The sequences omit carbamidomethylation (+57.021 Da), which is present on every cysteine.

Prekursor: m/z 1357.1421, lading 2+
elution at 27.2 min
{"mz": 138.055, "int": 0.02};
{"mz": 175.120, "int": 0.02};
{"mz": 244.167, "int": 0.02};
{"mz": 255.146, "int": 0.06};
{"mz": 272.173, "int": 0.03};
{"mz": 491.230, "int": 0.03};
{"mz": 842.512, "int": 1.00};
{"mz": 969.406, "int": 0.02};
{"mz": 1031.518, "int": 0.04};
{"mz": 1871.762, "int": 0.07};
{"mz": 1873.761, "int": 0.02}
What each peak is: 175.120 = y1; 272.173 = y2; 1871.762 = y16; 842.512 = b8; 255.146 = y2-NH3
Sequences that fit:
1) RPLPHLGASMQACGEAVYCDDIPR [low, 60%]
2) anything else [low, 40%]

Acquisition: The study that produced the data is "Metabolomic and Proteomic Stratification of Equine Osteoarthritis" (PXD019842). Derived from Equus caballus. Experimental condition: material: synovial fluid; extract: native (no depletion). For digestion, trypsin was used. Which instrument? Q Exactive.